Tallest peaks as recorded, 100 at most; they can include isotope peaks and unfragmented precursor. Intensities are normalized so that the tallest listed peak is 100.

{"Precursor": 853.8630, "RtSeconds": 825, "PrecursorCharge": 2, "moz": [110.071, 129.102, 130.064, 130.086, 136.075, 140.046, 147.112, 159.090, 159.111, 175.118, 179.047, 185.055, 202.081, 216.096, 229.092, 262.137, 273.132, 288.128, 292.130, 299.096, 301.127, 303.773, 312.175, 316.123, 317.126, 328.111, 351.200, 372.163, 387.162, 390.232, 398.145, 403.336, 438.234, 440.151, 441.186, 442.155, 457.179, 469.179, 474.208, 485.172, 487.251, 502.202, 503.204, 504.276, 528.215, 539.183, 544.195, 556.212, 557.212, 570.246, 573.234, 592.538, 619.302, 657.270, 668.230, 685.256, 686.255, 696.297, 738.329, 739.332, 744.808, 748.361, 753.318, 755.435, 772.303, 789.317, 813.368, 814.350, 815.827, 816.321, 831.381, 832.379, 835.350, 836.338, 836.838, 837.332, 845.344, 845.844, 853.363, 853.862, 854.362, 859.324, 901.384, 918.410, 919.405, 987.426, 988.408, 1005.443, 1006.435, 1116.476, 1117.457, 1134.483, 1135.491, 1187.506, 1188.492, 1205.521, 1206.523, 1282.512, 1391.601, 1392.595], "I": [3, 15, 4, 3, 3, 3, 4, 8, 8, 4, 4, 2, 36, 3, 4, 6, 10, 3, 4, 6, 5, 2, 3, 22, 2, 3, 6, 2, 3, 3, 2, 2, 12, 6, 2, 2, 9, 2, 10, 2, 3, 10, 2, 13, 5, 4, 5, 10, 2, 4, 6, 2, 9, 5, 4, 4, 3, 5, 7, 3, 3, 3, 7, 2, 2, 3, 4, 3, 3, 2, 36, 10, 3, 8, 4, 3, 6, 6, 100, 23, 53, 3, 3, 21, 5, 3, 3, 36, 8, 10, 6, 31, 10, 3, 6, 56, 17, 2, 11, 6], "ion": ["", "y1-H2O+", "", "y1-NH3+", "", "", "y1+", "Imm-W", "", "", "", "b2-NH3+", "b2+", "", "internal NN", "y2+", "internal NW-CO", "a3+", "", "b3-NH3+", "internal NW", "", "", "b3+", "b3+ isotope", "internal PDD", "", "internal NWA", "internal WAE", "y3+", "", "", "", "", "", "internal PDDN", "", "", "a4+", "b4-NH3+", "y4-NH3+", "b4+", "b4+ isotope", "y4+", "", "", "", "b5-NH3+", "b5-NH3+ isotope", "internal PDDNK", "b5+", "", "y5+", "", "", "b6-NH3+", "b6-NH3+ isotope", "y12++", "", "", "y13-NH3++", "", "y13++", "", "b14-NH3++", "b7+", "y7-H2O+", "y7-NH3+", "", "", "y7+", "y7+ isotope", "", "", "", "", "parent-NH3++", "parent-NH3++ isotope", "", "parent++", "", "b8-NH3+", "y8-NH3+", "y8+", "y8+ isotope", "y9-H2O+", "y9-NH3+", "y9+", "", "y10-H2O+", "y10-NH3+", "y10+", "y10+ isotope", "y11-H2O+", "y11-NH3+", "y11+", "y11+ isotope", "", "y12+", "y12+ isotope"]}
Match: SNNWAESSPDDNKDK 99%
Molecular formula: C69H103N21O30 | Calculated mass: 1705.7180 Da | Precursor error: -3.8 ppm | Share of listed intensity explained: 65% | Bond coverage: 12 of 14 | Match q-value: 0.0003 | Protein: Plasminogen activator inhibitor 1 RNA-binding protein-like isoform X1 (LOC116301688, A0A6P8IIE3) | Residues: 231-245 | Precursor neutral mass: 1705.711 Da | Order not shown by the fragments: S1-N2, P9-D10

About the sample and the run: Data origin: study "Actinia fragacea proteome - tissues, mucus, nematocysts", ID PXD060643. Sample from Actinia fragacea. The sample: extract: SDT buffer protein extract, trypsin digest. Proteins were proteolysed with trypsin. The peptides were measured on Q Exactive HF.